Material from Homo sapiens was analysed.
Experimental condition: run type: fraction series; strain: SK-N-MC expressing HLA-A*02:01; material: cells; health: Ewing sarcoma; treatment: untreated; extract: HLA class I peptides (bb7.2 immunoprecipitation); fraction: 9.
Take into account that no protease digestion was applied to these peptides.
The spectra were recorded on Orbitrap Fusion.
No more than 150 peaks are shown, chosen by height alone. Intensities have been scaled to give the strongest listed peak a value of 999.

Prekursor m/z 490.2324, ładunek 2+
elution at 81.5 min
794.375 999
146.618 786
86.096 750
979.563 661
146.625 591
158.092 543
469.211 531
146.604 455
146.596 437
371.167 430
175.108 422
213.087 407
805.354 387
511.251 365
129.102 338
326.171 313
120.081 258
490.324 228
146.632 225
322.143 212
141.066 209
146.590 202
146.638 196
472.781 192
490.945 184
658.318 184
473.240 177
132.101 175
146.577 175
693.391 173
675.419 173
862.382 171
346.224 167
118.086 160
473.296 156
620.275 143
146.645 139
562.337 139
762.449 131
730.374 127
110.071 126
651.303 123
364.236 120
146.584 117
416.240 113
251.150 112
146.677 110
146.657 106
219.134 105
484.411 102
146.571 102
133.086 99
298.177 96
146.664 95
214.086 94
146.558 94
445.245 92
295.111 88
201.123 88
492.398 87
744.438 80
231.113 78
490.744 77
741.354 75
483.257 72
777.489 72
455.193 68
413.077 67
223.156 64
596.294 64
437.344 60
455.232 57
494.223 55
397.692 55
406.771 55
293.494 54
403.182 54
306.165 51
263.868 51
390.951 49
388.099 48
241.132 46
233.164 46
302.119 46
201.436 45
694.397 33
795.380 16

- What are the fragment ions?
  - y1 +V, 118.086
- y2 +G, 175.108
- y3 +M[+15.9949], 322.143
- y4 +F, 469.211
- y7 +PDI, 794.375
- b5, 511.251
- b6 +F, 658.318
- b7 +M[+15.9949], 805.354
- b8 +G, 862.382
- y7-CH4SO, 730.374
- b5-NH3, 494.223
- b7-CH4SO, 741.354
- a2, 158.092
- a5, 483.257
- int. PDI, 326.171
- int. PDIF, 473.240
- int. PDIFM[+15.9949], 620.275
- Imm-L/I, 86.096
- Imm-F, 120.081
- y7 13C, 795.380

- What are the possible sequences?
    NAPDIFM[+15.9949]GV - firm, 99%

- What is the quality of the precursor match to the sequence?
  Error +2.2 ppm vs. calculated m/z 490.2313.

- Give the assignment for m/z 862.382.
  That's b8 at m/z 862.382, in other words the first 8 residues (NAPDIFMG), charge 1+.

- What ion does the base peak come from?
  The annotation at m/z 794.375 is y7, which stands for the last 7 residues (PDIFMGV), charge 1+.